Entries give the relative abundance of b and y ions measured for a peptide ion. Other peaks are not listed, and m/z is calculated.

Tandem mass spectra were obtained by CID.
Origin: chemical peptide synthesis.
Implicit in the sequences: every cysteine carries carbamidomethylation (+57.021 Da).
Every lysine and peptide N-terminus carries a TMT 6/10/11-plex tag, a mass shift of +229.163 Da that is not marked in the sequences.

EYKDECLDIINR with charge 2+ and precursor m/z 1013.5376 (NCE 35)
359.213 5 b1
402.246 5 y3
515.330 64 y4
516.761 10 y8 2+
522.276 3 b2
630.357 5 y5
698.863 3 b7 2+
743.441 3 y6
752.903 5 y10 2+
756.376 28 b8 2+
812.918 15 b9 2+
834.435 38 y11 2+
869.460 8 b10 2+
879.534 8 b3
903.472 18 y7
926.482 21 b11 2+
994.561 64 b4
1032.514 49 y8
1123.604 13 b5
1147.541 5 y9
1283.634 3 b6
1396.718 5 b7
1504.799 3 y10
1511.745 100 b8
1624.829 8 b9
1667.862 5 y11
1737.913 5 b10
1851.956 13 b11

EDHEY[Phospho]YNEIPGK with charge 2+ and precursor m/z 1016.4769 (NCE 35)
359.213 4 b1
376.276 12 y1
433.297 3 y2
474.240 28 b2
530.350 100 y3
611.299 5 b3
643.434 16 y4
740.341 6 b4
772.477 4 y5
779.861 1 y10 2+
837.374 1 y11 2+
886.520 6 y6
983.371 7 b5
1049.583 5 y7
1146.434 3 b6
1260.477 3 b7
1292.613 8 y8
1389.520 15 b8
1502.604 62 b9
1558.714 21 y10
1656.678 2 b11
1673.741 3 y11

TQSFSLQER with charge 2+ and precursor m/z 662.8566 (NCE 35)
304.162 7 y2
331.218 39 b1
432.220 9 y3
433.722 2 y7 2+
459.276 32 b2
545.304 14 y4
546.308 30 b3
632.336 33 y5
693.377 49 b4
779.405 22 y6
780.409 77 b5
866.437 53 y7
893.493 60 b6
994.495 73 y8
1021.552 57 b7
1150.594 100 b8

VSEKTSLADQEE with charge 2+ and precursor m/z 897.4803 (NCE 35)
329.239 3 b1
416.271 2 b2
545.313 13 b3
602.371 9 b7 2+
637.890 12 b8 2+
695.403 100 b9 2+
704.310 5 y6
759.432 21 b10 2+
823.954 23 b11 2+
902.571 3 b4
1003.619 3 b5
1090.651 3 b6
1203.735 5 b7
1249.647 5 y9
1274.772 3 b8
1389.799 5 b9
1465.722 6 y11

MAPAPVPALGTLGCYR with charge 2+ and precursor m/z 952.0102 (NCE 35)
361.211 34 b1
432.248 52 b2
529.301 6 b3
554.284 6 y10 2+
555.234 5 y4
600.338 26 b4
652.345 3 y12 2+
668.318 3 y5
697.390 4 b5
736.390 2 y14 2+
769.366 6 y6
771.909 3 y15 2+
796.459 36 b6
826.388 12 y7
893.512 2 b7
939.472 6 y8
964.549 4 b8
1010.509 2 y9
1077.633 6 b9
1107.562 67 y10
1134.654 2 b10
1206.630 3 y11
1235.702 3 b11
1303.683 48 y12
1348.786 4 b12
1374.720 7 y13
1405.807 1 b13
1471.773 100 y14
1542.810 26 y15
1565.838 1 b14
1728.901 2 b15

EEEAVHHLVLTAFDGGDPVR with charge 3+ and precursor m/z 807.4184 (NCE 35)
300.659 1 y6 2+
359.213 1 b1
371.240 34 y3
462.735 15 b6 2+
486.267 3 y4
488.255 3 b2
517.749 15 y10 2+
531.264 45 b7 2+
543.289 3 y5
574.291 15 y11 2+
587.806 96 b8 2+
600.310 31 y6
617.298 8 b3
623.825 15 y12 2+
637.341 100 b9 2+
688.335 8 b4
693.883 71 b10 2+
715.337 12 y7
744.406 8 b11 2+
748.896 24 y14 2+
779.925 19 b12 2+
787.404 29 b5
817.426 2 y15 2+
853.459 15 b13 2+
862.405 32 y8
866.960 2 y16 2+
902.479 8 y17 2+
910.973 43 b14 2+
924.462 47 b6
933.442 26 y9
939.483 6 b15 2+
967.994 5 b16 2+
1025.508 66 b17 2+
1031.521 3 y19 2+
1034.490 40 y10
1061.521 3 b7
1123.568 10 b19 2+
1147.574 35 y11
1246.643 37 y12
1273.674 3 b9
1359.727 11 y13
1386.758 1 b10

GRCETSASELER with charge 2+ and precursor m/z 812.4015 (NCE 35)
287.192 2 b1
304.162 4 y2
417.246 35 y3
443.293 18 b2
460.727 3 b6 2+
496.245 1 b7 2+
539.761 10 b8 2+
546.288 4 y4
591.259 4 y10 2+
603.323 9 b3
604.282 28 b9 2+
633.320 3 y5
660.824 26 b10 2+
669.309 11 y11 2+
704.357 22 y6
725.346 89 b11 2+
732.366 54 b4
791.389 70 y7
833.414 2 b5
892.437 57 y8
920.446 3 b6
991.483 6 b7
1021.480 11 y9
1078.515 3 b8
1181.510 24 y10
1207.557 57 b9
1320.641 13 b10
1449.684 100 b11